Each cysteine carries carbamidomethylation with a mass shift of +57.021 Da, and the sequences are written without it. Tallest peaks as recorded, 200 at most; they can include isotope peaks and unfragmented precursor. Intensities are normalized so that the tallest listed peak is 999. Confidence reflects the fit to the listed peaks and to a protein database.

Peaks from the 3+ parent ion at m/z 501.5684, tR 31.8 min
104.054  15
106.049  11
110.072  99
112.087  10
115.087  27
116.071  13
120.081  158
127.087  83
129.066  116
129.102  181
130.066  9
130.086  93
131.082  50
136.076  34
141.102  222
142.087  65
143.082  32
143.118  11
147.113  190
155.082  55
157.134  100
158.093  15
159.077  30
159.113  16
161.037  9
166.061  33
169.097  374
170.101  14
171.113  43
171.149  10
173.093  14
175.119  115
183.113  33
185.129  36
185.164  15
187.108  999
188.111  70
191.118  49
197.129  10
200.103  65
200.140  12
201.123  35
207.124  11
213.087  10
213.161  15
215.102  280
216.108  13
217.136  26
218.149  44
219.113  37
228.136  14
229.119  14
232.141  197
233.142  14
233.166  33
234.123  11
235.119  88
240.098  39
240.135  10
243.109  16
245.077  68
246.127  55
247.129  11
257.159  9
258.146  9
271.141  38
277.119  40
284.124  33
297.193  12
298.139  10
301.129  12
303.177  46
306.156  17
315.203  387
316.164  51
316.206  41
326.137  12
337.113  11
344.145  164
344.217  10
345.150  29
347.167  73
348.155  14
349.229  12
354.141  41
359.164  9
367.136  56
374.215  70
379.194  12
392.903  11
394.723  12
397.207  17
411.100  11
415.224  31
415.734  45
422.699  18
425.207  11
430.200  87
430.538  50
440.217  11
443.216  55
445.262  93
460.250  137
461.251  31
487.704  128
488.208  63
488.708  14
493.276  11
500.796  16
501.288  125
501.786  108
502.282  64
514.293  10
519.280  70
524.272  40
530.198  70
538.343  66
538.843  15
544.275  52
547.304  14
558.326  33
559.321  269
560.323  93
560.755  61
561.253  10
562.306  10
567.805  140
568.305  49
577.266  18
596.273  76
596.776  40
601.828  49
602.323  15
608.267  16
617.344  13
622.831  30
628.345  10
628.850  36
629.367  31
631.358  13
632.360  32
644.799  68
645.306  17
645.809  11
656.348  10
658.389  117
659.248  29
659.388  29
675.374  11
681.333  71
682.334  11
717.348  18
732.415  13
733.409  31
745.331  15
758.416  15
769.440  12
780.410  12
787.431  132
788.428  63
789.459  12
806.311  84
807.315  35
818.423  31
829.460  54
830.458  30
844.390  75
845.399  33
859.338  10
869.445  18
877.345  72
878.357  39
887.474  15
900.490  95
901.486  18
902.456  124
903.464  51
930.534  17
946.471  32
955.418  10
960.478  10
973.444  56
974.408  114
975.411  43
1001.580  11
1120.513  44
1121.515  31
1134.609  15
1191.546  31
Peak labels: 110.072: Imm-H | 120.081: Imm-F | 129.102: y1-H2O | 130.086: y1-NH3 | 136.076: Imm-Y | 147.113: y1 | 187.108: a2 | 188.111: a2 M+1 | 200.140: y2-H2O | 201.123: y2-NH3 | 215.102: b2 | 216.108: b2 M+1 | 218.149: y2 | 284.124: internal-DPA | 297.193: y3-H2O | 315.203: y3 | 316.164: internal-PAF | 316.206: y3 M+1 | 348.155: internal-AFE | 367.136: internal-HND | 422.699: y7++ | 430.200: y11+++ | 430.538: y11+++ M+1 | 530.198: internal-YHND | 544.275: y5 | 560.755: y9++ | 561.253: y9++ M+1 | 596.273: y10++ | 596.776: y10++ M+1 | 608.267: internal-PAFEY | 644.799: y11++ | 645.306: y11++ M+1 | 645.809: y11++ M+2 | 681.333: y6 | 682.334: y6 M+1 | 745.331: internal-PAFEYH | 844.390: y7 | 845.399: y7 M+1 | 955.418: y8-H2O | 973.444: y8 | 1120.513: y9 | 1121.515: y9 M+1 | 1191.546: y10
Match: DVPAFEYHNDPAK
Confidence in the match: confident, 99%
Also possible: -
Modifications: none | Molecular formula: C68H95N17O22 | Monoisotopic mass: 1501.6838 Da | Backbone bonds with an ion: 10 of 12
Another precursor seems to contribute: GAAAVPHAAEAIAAAGR/3 at m/z 501.94, with 129.066: b2 | 175.119: y1 | 200.103: b3 | 232.141: y2 | 271.141: b4 | 303.177: y3 | 374.215: y4 | 758.416: y8 | 900.490: y10 | 946.471: b11 | 1134.609: y12

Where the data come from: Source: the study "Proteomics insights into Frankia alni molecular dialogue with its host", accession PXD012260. Sample: Frankia alni ACN14a. Conditions of this sample: strain: ACN14a. Digestion protease: trypsin. Note that the instrument was Q Exactive.